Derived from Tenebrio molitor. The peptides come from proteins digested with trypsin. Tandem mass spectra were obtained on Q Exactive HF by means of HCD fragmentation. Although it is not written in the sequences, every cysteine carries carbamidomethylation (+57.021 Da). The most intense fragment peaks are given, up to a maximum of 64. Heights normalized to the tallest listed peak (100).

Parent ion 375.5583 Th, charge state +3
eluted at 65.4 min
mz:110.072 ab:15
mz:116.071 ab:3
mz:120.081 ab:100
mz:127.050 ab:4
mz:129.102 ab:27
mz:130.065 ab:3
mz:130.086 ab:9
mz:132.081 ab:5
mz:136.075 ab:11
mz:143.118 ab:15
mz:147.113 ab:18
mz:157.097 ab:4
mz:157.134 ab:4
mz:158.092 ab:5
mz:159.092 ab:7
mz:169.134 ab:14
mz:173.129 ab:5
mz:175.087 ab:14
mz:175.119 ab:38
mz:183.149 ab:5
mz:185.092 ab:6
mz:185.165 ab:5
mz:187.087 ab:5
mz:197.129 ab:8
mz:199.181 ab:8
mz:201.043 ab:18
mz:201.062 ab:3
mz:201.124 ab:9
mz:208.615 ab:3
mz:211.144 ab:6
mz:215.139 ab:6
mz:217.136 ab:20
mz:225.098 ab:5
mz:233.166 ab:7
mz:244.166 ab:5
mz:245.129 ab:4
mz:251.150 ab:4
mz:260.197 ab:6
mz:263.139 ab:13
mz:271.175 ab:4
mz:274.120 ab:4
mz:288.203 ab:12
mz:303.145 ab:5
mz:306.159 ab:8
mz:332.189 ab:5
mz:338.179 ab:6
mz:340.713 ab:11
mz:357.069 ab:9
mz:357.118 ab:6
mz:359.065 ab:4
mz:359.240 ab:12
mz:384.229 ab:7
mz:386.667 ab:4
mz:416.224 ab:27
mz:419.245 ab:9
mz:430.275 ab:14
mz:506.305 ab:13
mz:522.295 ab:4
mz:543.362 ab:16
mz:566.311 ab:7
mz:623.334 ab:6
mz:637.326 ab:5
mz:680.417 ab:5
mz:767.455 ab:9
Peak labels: 110.07 = immonium H; 158.09 = y1-NH3; 175.12 = y1; 217.14 = a2; 245.13 = b2; 271.18 = y2-NH3; 288.20 = y2; 338.18 = internal LSH; 340.71 = y6 2+; 359.24 = y3; 384.23 = y7 2+; 430.28 = y4; 543.36 = y5; 680.42 = y6; 767.46 = y7
Possible peptides: {"IMLSHLAAIR": "99%"}
Precursor error: -0.5 ppm
Share of listed intensity explained: 27%
Bond coverage: 8 of 9
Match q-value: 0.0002
Protein match: Uncharacterized protein (GEV33_012190, A0A8J6H9J7)
Position in protein: 1572-1581
Organism: Tenebrio molitor
Residues whose order the peaks leave open: I1-M2